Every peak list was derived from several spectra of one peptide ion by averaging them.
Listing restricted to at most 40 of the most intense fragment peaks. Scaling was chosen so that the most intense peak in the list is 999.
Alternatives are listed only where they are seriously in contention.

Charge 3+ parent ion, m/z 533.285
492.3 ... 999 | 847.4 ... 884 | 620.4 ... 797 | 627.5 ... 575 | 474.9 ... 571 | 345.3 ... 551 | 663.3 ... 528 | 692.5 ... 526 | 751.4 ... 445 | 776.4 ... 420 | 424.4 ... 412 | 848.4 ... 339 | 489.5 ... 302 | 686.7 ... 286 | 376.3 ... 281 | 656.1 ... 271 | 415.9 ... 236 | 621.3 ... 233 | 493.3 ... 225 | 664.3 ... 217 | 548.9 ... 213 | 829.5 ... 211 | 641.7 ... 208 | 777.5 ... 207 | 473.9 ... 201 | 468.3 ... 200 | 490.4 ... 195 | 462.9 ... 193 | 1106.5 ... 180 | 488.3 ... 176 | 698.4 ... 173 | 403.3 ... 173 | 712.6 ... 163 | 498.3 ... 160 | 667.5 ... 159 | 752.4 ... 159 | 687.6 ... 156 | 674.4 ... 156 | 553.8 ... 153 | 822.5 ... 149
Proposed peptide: TPTSLYLAMQFGIR [90%]
Chemical formula: C73H116N18O20S | Matched intensity: 68% | Organism: Escherichia coli | Order not fixed by the main ion series: T1-Y6
Explained peaks: 345.3 [y3 +GIR] | 492.3 [y4 +F] | 620.4 [y5 +Q] | 751.4 [y6 +M] | 376.3 [y6++] | 822.5 [y7 +A] | 468.3 [y8++ +L] | 663.3 [b6] | 776.4 [b7 +L] | 847.4 [b8 +A] | 424.4 [b8++] | 1106.5 [b10 +MQ] | 553.8 [b10++] | 627.5 [b11++ +F] | 656.1 [b12++ +G] | 712.6 [b13++ +I] | 829.5 [b8-H2O] | 493.3 [y4 M+1] | 621.3 [y5 M+1] | 664.3 [b6 M+1] | 752.4 [y6 M+1] | 777.5 [b7 M+1] | 848.4 [b8 M+1]

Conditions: Sample: Escherichia coli. Fragment ions were generated by CID. MS2 resolution: low (0.5 m/z tolerance).